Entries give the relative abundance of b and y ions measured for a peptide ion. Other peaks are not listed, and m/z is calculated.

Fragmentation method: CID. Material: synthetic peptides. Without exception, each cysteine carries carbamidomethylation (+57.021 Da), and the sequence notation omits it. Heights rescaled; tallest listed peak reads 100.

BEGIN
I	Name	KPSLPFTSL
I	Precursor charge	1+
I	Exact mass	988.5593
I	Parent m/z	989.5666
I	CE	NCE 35
313.187 1 "b3"
320.182 3 "y3"
426.271 35 "b4"
467.250 1 "y4"
523.324 2 "b5"
564.303 100 "y5"
670.392 18 "b6"
677.387 36 "y6"
764.419 10 "y7"
771.440 46 "b7"
858.472 43 "b8"
861.472 31 "y8"
END

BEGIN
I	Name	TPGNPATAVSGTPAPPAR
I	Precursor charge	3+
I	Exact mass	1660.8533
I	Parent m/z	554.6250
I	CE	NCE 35
172.108 1 "y3^2"
175.119 2 "y1"
199.108 7 "b2"
220.634 15 "y4^2"
246.156 1 "y2"
256.129 5 "b3"
256.153 5 "y5^2"
304.679 11 "y6^2"
343.209 11 "y3"
370.172 64 "b4"
383.714 1 "y8^2"
440.262 63 "y4"
511.299 73 "y5"
512.283 24 "y11^2"
538.262 18 "b6"
598.325 1 "y13^2"
608.352 16 "y6"
646.852 1 "y14^2"
709.399 1 "y7"
710.347 37 "b8"
732.384 1 "y16^2"
766.421 36 "y8"
809.415 55 "b9"
853.453 1 "y9"
896.447 100 "b10"
953.469 3 "b11"
1054.516 4 "b12"
END

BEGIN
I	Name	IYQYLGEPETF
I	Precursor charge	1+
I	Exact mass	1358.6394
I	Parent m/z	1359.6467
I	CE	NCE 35
396.177 1 "y3"
405.213 2 "b3"
493.229 10 "y4"
568.277 6 "b4"
622.272 2 "y5"
679.293 5 "y6"
681.361 11 "b5"
738.382 4 "b6"
792.377 8 "y7"
867.425 100 "b7"
955.441 10 "y8"
964.477 1 "b8"
1083.499 6 "y9"
1093.520 11 "b9"
1194.568 31 "b10"
1246.563 1 "y10"
END

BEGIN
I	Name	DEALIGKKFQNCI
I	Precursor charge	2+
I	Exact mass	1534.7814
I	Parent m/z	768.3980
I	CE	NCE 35
245.077 22 "b2"
292.133 6 "y2"
316.114 47 "b3"
364.203 1 "b7^2"
405.202 1 "y6^2"
406.175 6 "y3"
428.250 2 "b8^2"
429.198 34 "b4"
469.250 1 "y7^2"
497.761 6 "y8^2"
534.234 3 "y4"
542.282 8 "b5"
554.303 17 "y9^2"
565.814 3 "b10^2"
599.304 4 "b6"
610.845 21 "y10^2"
622.835 7 "b11^2"
646.363 29 "y11^2"
681.302 15 "y5"
702.851 30 "b12^2"
710.884 53 "y12^2"
727.398 7 "b7"
809.397 24 "y6"
855.493 13 "b8"
937.492 18 "y7"
994.514 100 "y8"
1002.562 10 "b9"
1107.598 38 "y9"
1130.620 17 "b10"
1220.682 4 "y10"
1244.663 8 "b11"
1291.719 2 "y11"
1420.762 1 "y12"
END

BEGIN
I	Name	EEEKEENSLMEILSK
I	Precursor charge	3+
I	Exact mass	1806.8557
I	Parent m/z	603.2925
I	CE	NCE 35
174.118 1 "y3^2"
234.145 9 "y2"
259.092 2 "b2"
295.181 1 "y5^2"
323.140 1 "b5^2"
347.229 5 "y3"
360.702 11 "y6^2"
387.661 1 "b6^2"
388.135 1 "b3"
417.244 9 "y7^2"
444.683 1 "b7^2"
460.313 11 "y4"
460.760 11 "y8^2"
488.199 4 "b8^2"
516.230 1 "b4"
517.781 35 "y9^2"
544.741 6 "b9^2"
582.302 6 "y10^2"
589.356 48 "y5"
610.261 1 "b10^2"
645.273 2 "b5"
674.782 3 "b11^2"
710.871 4 "y12^2"
720.396 100 "y6"
731.324 2 "b12^2"
774.315 2 "b6"
775.393 26 "y13^2"
787.866 2 "b13^2"
831.382 2 "b14^2"
833.480 12 "y7"
839.914 1 "y14^2"
888.358 1 "b7"
920.512 3 "y8"
975.390 2 "b8"
1034.555 1 "y9"
1088.474 1 "b9"
1461.641 1 "b12"
END

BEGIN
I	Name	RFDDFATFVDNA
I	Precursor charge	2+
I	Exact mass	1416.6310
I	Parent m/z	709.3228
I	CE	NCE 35
204.098 2 "y2"
304.177 1 "b2"
319.125 22 "y3"
376.672 1 "b6^2"
418.193 22 "y4"
419.204 7 "b3"
427.196 1 "b7^2"
500.730 8 "b8^2"
534.231 10 "b4"
550.264 60 "b9^2"
565.262 45 "y5"
607.777 14 "b10^2"
664.799 43 "b11^2"
666.309 33 "y6"
681.299 21 "b5"
737.346 10 "y7"
752.336 65 "b6"
853.384 91 "b7"
884.415 4 "y8"
999.442 2 "y9"
1000.452 90 "b8"
1099.521 100 "b9"
1114.469 1 "y10"
1214.548 25 "b10"
1261.537 1 "y11"
1328.591 1 "b11"
END

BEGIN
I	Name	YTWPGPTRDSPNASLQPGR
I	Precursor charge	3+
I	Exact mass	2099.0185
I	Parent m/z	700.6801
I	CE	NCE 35
229.130 1 "y4^2"
232.140 1 "y2"
265.118 1 "b2"
285.672 1 "y5^2"
329.188 2 "y6^2"
329.193 2 "y3"
451.198 2 "b3"
457.252 1 "y4"
470.254 2 "y9^2"
480.240 1 "b8^2"
513.770 1 "y10^2"
537.754 1 "b9^2"
548.250 1 "b4"
570.336 2 "y5"
571.283 1 "y11^2"
581.270 1 "b10^2"
605.272 1 "b5"
629.796 1 "b11^2"
649.334 1 "y12^2"
657.368 3 "y6"
686.818 1 "b12^2"
722.336 1 "b13^2"
728.405 1 "y7"
748.384 4 "y14^2"
765.852 1 "b14^2"
803.372 1 "b7"
825.421 100 "y16^2"
842.448 1 "y8"
886.424 2 "b16^2"
918.461 8 "y17^2"
934.950 1 "b17^2"
939.501 1 "y9"
959.473 1 "b8"
963.461 1 "b18^2"
968.985 1 "y18^2"
1026.533 1 "y10"
1074.500 1 "b9"
1141.560 1 "y11"
1161.532 1 "b10"
1258.585 1 "b11"
1372.628 1 "b12"
1443.665 1 "b13"
1495.761 1 "y14"
1530.697 1 "b14"
1643.781 1 "b15"
END